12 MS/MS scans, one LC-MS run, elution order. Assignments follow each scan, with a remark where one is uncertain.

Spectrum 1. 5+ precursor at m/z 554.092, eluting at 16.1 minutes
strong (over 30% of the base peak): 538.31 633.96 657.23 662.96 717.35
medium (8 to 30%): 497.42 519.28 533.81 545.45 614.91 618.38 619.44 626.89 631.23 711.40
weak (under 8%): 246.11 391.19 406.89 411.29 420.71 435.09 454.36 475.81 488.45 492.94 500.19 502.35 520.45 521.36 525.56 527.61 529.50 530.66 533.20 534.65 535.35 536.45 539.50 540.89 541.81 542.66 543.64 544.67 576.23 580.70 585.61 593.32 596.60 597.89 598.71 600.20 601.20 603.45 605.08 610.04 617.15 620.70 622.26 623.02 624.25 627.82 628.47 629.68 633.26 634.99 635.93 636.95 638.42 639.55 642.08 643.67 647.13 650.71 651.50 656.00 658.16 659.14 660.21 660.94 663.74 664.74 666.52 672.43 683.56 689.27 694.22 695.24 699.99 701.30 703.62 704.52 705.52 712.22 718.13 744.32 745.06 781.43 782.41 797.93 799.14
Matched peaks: 246.11 is y2, 614.91 is y16+++, 633.96 is y17+++, 662.96 is y18+++, 717.35 is y19+++, 519.28 is b4, 618.38 is b5, 781.43 is b6, 520.45 is b4 isotope, 619.44 is b5 isotope, 782.41 is b6 isotope
ID: KNLYVYSGSEHPHLGQNPEKLEVK - 0.95

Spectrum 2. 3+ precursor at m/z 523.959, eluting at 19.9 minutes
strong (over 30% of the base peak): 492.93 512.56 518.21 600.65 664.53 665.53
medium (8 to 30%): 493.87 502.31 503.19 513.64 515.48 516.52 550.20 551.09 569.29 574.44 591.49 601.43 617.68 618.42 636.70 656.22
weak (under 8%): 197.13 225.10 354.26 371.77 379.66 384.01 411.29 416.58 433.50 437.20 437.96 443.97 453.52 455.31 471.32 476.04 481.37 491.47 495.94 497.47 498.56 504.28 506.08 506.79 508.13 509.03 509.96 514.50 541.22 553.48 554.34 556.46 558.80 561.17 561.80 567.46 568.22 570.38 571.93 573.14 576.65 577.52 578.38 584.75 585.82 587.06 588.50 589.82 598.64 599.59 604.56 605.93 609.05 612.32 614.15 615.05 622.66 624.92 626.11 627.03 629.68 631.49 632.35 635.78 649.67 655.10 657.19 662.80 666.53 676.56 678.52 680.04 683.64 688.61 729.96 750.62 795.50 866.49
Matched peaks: 503.19 is y4, 574.44 is y5, 492.93 is y9++, 550.20 is y10++, 600.65 is y11++, 664.53 is y12++, 591.49 is y11-H2O++, 518.21 is parent-H2O+++, 504.28 is y4 isotope
ID: QLETNPEAIASIKR - 0.99

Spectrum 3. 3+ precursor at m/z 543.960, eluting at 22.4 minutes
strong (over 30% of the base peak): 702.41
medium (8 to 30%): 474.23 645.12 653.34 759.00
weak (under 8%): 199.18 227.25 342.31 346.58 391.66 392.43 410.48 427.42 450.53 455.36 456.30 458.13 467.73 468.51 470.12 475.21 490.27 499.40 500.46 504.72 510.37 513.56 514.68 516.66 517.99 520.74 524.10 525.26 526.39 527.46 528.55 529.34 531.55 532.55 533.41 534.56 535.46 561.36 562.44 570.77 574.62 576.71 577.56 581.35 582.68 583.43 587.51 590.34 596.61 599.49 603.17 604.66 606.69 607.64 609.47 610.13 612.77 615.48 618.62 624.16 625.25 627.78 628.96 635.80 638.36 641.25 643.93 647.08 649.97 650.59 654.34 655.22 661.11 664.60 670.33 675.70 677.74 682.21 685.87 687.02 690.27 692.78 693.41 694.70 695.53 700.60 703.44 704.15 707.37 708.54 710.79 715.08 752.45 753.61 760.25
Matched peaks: 645.12 is y11++, 702.41 is y12++, 759.00 is y13++, 227.25 is b2, 342.31 is b3, 682.21 is b6, 199.18 is a2
ID: LLDPNERANFLAEK - 0.80

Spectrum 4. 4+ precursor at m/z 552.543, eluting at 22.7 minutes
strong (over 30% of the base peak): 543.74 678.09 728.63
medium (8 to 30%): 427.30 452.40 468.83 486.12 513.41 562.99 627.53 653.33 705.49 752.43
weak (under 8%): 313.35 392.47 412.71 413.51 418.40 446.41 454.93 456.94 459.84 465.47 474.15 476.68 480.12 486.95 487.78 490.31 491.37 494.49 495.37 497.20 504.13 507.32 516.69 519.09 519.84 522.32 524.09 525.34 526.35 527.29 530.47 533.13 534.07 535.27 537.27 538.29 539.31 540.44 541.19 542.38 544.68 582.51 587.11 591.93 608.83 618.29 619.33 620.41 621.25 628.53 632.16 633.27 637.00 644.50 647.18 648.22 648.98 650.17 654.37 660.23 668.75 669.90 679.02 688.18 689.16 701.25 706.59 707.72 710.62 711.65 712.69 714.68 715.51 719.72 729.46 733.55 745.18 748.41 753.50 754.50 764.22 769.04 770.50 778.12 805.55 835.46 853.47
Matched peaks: 513.41 is y9++, 562.99 is y10++, 627.53 is y11++, 678.09 is y12++, 452.40 is y12+++, 728.63 is y13++, 486.12 is y13+++, 490.31 is b4, 653.33 is b5, 752.43 is b6, 853.47 is b7, 427.30 is b7++, 654.37 is b5 isotope, 753.50 is b6 isotope
ID: RFEGYVTTEVLEGHLKNSK - 0.99

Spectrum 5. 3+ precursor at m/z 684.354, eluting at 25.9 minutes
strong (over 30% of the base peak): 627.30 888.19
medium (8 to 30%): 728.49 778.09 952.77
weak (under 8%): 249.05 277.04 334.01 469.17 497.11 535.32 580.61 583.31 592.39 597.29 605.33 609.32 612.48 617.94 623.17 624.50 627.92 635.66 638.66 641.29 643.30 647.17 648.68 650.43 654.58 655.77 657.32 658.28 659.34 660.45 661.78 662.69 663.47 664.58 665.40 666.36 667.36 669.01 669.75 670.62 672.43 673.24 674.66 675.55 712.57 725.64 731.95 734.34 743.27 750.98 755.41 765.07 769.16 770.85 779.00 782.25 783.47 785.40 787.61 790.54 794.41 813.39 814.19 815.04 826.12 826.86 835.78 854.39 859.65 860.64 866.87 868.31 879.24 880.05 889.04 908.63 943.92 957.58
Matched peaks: 627.30 is y11++, 728.49 is y13++, 778.09 is y14++, 859.65 is y15++, 888.19 is y16++, 952.77 is y17++, 277.04 is b2, 469.17 is a4
ID: FEGYVTTEVLEGHLKNSK - 0.90

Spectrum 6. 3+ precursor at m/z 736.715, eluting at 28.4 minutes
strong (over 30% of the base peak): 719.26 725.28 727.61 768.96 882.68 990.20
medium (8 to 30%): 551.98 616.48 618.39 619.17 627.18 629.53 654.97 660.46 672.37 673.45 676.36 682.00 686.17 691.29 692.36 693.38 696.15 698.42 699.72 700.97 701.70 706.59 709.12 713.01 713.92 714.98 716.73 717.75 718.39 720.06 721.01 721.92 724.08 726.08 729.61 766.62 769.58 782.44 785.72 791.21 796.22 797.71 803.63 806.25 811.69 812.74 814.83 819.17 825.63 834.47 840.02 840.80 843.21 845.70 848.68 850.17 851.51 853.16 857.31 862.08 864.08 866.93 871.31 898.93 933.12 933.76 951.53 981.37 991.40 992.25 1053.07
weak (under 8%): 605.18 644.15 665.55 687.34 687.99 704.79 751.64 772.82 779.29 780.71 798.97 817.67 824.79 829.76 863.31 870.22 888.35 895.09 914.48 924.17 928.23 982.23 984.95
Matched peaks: 616.48 is y5, 729.61 is y6, 725.28 is y12++, 768.96 is y13++, 882.68 is y15++, 933.12 is y16++, 990.20 is y17++, 672.37 is b6
ID: DNNTNLSNYSDKIIMIKPK - 0.99

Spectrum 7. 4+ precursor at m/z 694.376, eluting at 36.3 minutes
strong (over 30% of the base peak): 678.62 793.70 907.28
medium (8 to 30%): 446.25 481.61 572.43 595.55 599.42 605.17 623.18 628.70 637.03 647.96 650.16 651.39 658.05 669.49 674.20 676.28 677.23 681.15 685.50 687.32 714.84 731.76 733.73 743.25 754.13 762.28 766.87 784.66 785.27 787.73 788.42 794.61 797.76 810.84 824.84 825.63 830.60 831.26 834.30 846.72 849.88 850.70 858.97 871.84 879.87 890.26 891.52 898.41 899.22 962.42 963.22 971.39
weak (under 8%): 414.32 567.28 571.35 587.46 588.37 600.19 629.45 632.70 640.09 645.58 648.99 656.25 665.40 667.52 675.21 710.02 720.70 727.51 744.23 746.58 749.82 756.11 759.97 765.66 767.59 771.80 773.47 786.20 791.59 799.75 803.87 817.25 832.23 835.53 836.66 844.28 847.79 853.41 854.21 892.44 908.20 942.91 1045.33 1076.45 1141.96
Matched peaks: 587.46 is y5, 787.73 is y7, 743.25 is y13++, 793.70 is y14++, 907.28 is y16++, 971.39 is y18++, 572.43 is b5, 687.32 is b6, 834.30 is b7, 891.52 is b8, 446.25 is b8++, 962.42 is b9, 1076.45 is b10, 595.55 is b11++, 892.44 is b8 isotope
ID: HM(+15.99)SSLDFGANLTTNKPEKSLLTILK - 0.98

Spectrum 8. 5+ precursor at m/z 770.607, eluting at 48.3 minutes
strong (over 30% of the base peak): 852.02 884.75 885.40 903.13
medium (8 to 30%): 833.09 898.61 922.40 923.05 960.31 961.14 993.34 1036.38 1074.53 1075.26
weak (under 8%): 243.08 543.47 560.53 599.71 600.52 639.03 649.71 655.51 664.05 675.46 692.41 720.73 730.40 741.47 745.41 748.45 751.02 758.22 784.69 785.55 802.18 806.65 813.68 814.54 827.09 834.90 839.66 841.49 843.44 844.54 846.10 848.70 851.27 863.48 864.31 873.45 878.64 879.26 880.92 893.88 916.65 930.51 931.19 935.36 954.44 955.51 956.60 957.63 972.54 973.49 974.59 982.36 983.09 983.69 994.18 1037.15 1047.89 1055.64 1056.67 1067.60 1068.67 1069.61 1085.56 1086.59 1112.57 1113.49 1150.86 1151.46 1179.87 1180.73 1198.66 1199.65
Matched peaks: 848.70 is y14++, 884.75 is y24+++, 922.40 is y25+++, 993.34 is y27+++, 1036.38 is y28+++, 1074.53 is y29+++, 243.08 is b2, 873.45 is b8, 972.54 is b9, 1085.56 is b10, 1198.66 is b11, 973.49 is b9 isotope, 1086.59 is b10 isotope, 1199.65 is b11 isotope
ID: IEASDLDEVLLVGGSTRMPAVQSMIEHTLNKKPNR - 0.99

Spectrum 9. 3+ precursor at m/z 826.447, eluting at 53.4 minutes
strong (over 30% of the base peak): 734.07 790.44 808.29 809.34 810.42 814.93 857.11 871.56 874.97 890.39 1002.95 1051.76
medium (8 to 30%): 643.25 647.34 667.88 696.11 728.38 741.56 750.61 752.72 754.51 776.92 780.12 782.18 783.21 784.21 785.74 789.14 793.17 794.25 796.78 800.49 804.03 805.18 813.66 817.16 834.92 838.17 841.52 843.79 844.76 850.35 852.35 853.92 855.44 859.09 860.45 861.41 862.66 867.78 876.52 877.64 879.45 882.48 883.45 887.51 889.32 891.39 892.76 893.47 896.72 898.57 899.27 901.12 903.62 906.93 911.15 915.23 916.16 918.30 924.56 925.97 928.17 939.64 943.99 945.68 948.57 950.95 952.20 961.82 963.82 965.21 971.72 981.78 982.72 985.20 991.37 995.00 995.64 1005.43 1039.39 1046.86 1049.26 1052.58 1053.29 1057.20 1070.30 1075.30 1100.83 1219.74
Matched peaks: none
ID: no peptide assigned

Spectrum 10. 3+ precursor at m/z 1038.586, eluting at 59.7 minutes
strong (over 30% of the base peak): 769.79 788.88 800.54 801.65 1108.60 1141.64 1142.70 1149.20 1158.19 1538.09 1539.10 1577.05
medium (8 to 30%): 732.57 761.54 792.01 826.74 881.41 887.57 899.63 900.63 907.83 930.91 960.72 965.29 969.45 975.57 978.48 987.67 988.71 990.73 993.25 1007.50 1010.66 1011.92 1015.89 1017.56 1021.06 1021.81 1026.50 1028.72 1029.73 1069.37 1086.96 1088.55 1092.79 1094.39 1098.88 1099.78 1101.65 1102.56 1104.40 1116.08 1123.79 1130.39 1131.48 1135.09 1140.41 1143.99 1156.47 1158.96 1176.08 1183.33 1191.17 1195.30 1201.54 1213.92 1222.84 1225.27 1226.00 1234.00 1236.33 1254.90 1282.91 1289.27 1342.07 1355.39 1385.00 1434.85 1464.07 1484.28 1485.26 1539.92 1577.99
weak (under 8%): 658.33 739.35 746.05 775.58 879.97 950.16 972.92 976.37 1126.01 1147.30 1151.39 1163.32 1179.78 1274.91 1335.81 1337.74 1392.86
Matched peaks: 800.54 is y7, 899.63 is y8, 1028.72 is y9, 1141.64 is y10, 1254.90 is y11, 1342.07 is y12, 1538.09 is y14, 769.79 is y14++, 1222.84 is b11, 1392.86 is b13, 732.57 is b14++, 1577.05 is b15, 788.88 is b15++, 930.91 is b18++, 1108.60 is b21++, 1123.79 is y10-H2O, 975.57 is b9-NH3, 801.65 is y7 isotope, 900.63 is y8 isotope, 1029.73 is y9 isotope, 1142.70 is y10 isotope, 1539.10 is y14 isotope, 1577.99 is b15 isotope
ID: KVGMSQLFTTEGIAIPVSIIEVPENIVTK - 0.90

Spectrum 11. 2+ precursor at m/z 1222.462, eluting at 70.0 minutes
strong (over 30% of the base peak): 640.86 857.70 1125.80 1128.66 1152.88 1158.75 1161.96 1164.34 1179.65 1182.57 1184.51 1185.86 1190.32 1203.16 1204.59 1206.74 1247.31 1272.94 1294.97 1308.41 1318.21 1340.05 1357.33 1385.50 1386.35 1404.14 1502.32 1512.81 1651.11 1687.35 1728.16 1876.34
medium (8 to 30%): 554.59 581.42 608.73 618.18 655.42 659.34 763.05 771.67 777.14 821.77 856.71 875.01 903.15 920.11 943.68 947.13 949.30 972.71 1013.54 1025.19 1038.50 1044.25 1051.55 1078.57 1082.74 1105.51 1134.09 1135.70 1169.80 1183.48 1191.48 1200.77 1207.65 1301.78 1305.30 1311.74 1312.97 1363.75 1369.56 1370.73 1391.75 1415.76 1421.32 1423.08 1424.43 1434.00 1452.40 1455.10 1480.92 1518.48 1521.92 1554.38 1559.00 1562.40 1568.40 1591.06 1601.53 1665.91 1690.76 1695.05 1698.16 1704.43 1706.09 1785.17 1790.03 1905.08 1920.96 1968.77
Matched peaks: none
ID: unknown

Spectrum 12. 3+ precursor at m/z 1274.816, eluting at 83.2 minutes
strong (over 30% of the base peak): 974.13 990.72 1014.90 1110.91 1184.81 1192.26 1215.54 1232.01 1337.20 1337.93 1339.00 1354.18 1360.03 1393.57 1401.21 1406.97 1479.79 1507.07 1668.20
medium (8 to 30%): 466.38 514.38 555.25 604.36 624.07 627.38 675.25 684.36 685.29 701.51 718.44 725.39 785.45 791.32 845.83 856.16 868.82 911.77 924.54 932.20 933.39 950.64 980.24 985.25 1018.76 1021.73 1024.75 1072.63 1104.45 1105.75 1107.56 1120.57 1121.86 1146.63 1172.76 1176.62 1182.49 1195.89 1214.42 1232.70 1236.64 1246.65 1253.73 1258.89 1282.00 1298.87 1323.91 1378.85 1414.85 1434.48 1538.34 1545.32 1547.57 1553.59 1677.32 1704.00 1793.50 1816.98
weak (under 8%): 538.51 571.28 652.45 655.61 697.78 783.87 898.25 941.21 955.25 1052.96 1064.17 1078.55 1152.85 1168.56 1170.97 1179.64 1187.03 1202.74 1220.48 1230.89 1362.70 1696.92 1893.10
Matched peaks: none
ID: not identified

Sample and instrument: Organisms in this study: Mesomycoplasma hyopneumoniae J and Mesomycoplasma hyopneumoniae 7448. The study compares proteome responses to heat and oxidative stress between a pathogenic (7448) and a non-pathogenic (J) strain of Mycoplasma hyopneumoniae. Cultures of each strain were grown under control or stress conditions, with biological replicates each analysed twice by LC-MS/MS. Recorded for this sample: strain: 7448; treatment: control (no stress). Proteolysis was carried out with trypsin. The spectra come from LTQ Orbitrap Elite, and fragmentation was by CID. Expect fragment mass errors of up to 0.5 m/z.